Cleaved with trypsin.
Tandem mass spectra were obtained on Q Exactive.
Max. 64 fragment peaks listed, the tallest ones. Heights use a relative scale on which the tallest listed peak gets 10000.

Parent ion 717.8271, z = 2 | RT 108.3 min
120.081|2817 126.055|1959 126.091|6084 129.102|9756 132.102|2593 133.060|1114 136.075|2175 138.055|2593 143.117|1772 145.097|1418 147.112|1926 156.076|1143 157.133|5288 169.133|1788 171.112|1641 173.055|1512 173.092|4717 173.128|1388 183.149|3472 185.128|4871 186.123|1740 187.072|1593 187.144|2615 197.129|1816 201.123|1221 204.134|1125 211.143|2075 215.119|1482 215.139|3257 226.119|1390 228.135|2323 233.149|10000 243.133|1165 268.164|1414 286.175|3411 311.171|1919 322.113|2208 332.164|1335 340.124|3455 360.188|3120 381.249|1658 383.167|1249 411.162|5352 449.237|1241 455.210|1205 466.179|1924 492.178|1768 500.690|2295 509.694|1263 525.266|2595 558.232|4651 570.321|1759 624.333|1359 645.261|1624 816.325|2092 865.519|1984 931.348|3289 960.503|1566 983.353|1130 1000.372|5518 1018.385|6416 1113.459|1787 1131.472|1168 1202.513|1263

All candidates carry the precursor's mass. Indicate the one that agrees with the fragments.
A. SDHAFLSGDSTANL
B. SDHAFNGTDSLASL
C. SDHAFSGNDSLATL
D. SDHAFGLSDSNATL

C
Matched fragment ions of the b and y series: 4 for A, 4 for B, 13 for C and 7 for D.

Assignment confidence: secure, 99%
Assigned peaks:
120.081 → imm. F
132.102 → y1
145.097 → int AT-CO
157.133 → int LA-CO
173.092 → int AT
173.128 → int SL-CO
185.128 → int LA
201.123 → int SL
215.139 → y2-H2O
233.149 → y2
286.175 → y3-H2O
322.113 → b3-H2O
340.124 → b3
383.167 → a4
411.162 → b4
466.179 → b9²⁺
500.690 → b10-H2O²⁺
509.694 → b10²⁺
558.232 → b5
645.261 → b6
816.325 → b8
931.348 → b9
1000.372 → b10-H2O
1018.385 → b10
1113.459 → b11-H2O
1131.472 → b11
1202.513 → b12